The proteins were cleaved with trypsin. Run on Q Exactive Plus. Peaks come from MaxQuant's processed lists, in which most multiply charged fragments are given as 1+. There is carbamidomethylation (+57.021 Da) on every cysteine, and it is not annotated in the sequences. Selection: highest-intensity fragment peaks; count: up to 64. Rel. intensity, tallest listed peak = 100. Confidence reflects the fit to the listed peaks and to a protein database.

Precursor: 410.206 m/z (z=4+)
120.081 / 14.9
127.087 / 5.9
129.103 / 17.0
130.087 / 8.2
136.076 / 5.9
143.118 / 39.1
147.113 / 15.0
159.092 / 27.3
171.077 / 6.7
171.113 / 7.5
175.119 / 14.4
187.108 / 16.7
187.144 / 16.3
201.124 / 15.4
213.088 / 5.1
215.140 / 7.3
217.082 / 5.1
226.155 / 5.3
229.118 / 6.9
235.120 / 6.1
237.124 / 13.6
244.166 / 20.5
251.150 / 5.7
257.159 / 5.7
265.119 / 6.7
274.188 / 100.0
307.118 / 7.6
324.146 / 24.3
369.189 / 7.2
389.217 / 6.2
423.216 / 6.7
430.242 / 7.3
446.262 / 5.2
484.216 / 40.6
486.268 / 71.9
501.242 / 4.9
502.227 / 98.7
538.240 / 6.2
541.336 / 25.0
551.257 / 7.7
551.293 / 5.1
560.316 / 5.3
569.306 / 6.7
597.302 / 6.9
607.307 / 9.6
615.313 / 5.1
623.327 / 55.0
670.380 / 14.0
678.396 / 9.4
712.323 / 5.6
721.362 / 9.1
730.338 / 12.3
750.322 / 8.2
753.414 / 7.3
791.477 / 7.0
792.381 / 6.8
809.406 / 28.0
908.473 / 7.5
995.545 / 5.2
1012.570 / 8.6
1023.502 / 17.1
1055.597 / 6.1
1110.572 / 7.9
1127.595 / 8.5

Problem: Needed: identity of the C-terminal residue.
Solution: R (arginine).

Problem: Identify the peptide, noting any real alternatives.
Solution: ERTDIDVWHPDVR
Posterior probability: 0.99

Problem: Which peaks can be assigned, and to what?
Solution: imm. W = 159.092, y1 = 175.119, int(DI-28) = 201.124, int(PD) = 213.088, int(TD) = 217.082, int(DI) = 229.118, int(HP) = 235.120, y2-17 = 257.159, y2 = 274.188, int(WH) = 324.146, b3-18 = 369.189, y3 = 389.217, int(VWH) = 423.216, b4-18 = 484.216, y4 = 486.268, b4 = 502.227, int(DVWH) = 538.240, b5-18 = 597.302, b5 = 615.313, y5 = 623.327, b6-18 = 712.323, b6 = 730.338, y6-17 = 792.381, y6 = 809.406, y7 = 908.473, y8 = 1023.502

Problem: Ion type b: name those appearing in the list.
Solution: b4, b5 and b6.